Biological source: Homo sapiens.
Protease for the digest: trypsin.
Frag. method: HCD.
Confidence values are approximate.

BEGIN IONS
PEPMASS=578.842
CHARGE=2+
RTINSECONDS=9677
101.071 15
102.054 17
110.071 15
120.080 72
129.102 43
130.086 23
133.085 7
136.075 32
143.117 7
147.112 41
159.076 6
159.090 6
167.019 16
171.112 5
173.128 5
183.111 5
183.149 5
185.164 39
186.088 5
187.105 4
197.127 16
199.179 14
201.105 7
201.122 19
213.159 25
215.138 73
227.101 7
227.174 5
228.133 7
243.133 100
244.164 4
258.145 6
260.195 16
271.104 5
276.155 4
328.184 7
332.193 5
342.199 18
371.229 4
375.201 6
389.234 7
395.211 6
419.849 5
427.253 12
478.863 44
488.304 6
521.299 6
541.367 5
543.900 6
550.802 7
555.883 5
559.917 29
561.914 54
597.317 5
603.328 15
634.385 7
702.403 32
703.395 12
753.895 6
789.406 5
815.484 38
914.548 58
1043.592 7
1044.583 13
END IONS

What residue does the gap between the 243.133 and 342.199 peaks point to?
A residue mass of 99.068, that of valine (V), matches the observed gap of 99.066.

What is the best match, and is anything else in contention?
1. IEVLVDVLEK, 0.99

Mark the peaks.
immonium E (102.054), y1-18 (129.102), y1-17 (130.086), y1 (147.112), a2 (215.138), b2 (243.133), y2-18 (258.145), y2 (276.155), internal-LVD (328.184), b3 (342.199), y3-18 (371.229), y3 (389.234), internal-VLVD (427.253), y4 (488.304), y5 (603.328), y6 (702.403), y7 (815.484), y8 (914.548), y9 (1043.592)

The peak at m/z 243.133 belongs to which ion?
m/z 243.133 is due to b2, that is, the first 2 residues (IE), charge 1+.